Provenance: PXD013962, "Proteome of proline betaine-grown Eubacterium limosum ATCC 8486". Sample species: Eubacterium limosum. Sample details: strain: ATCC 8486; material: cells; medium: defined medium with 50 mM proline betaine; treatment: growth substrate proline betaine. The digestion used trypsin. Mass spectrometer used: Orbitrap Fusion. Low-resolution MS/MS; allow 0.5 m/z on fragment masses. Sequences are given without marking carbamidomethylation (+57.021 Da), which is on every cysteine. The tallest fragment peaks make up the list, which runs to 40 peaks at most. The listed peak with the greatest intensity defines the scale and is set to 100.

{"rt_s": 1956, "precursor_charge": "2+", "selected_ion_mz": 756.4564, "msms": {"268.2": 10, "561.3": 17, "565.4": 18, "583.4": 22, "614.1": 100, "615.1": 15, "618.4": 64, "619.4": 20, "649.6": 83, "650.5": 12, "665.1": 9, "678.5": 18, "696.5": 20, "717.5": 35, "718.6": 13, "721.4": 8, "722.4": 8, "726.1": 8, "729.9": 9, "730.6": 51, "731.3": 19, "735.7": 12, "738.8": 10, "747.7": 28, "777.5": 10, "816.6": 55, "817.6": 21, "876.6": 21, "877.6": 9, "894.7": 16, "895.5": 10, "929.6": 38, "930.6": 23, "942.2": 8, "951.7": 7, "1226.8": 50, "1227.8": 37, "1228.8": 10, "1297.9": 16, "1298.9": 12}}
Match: ITAPSLIVVGDVVTK
Match confidence: 0.99
Mods: none | Formula: C69H122N16O21 | Calculated mass: 1510.8970 Da | Precursor error: +0.8 ppm | Precursor neutral mass: 1510.898 Da | Order not shown by the fragments: I1-T2, P4-L6, D11-K15
Explained peaks: 614.1 -> y12²⁺; 649.6 -> y13²⁺; 618.4 -> y6; 816.6 -> y8; 1226.8 -> y12; 929.6 -> y9; 1227.8 -> y12 13C; 717.5 -> y7; 747.7 -> p-H2O²⁺; 930.6 -> y9 13C; 583.4 -> b6; 876.6 -> b9-H2O; 817.6 -> y8 13C; 696.5 -> b7; 619.4 -> y6 13C; 565.4 -> b6-H2O; 678.5 -> b7-H2O; 561.3 -> y5; 894.7 -> b9; 1297.9 -> y13; 718.6 -> y7 13C; 1298.9 -> y13 13C; 268.2 -> b3-H2O; 895.5 -> b9 13C; 777.5 -> b8-H2O; 877.6 -> b9-H2O 13C; 951.7 -> b10